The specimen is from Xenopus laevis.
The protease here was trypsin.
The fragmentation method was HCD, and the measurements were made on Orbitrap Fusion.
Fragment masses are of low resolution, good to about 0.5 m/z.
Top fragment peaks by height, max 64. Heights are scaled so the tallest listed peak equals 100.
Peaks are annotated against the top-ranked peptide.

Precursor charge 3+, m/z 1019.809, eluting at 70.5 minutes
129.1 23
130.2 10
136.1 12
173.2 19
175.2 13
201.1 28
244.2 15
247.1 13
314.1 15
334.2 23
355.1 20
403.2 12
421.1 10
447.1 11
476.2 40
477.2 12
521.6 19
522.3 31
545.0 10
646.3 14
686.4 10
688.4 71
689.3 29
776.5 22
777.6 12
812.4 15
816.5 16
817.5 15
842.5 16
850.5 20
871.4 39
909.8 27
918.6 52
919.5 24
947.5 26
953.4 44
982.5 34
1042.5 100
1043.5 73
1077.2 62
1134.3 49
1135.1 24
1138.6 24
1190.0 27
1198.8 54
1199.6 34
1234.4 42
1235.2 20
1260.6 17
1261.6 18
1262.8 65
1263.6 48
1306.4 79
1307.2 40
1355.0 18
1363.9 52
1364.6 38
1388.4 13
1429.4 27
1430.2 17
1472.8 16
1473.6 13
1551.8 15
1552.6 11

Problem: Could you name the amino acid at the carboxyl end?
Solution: R = arginine.

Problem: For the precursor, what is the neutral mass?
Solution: The value is 3056.405 Da, the product of (m/z − 1.00728) and 3.

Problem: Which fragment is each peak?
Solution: 175.2 = y1 | 476.2 = y4 | 688.4 = y6 | 816.5 = y7 | 1042.5 = y9 | 1260.6 = y11 | 1388.4 = y12 | 1551.8 = y13 | 776.5 = y13(2+) | 918.6 = y15(2+) | 1077.2 = y18(2+) | 1134.3 = y19(2+) | 1198.8 = y20(2+) | 1262.8 = y22(2+) | 1306.4 = y23(2+) | 871.4 = y23(3+) | 1363.9 = y24(2+) | 1429.4 = y25(2+) | 953.4 = y25(3+) | 1472.8 = y26(2+) | 982.5 = y26(3+) | 201.1 = b2 | 447.1 = b4 | 314.1 = b3-H2O | 173.2 = a2 | 1234.4 = y21(2+) or b22(2+) | 136.1 = imm. Y | 477.2 = y4 13C | 689.3 = y6 13C | 1043.5 = y9 13C | 1552.6 = y13 13C

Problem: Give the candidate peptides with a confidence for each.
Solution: LSMDSGAENGFLHFYQSMPEKPDTTVR - secure

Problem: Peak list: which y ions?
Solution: y1, y4, y6, y7, y9, y11, y12, y13, y15, y18, y19, y20, y22, y23, y24, y25 and y26.

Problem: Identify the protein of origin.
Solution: DNA mismatch repair protein (msh2.L, A0A1L8G6D6), residues 9 to 35 (shared; other genes: 2).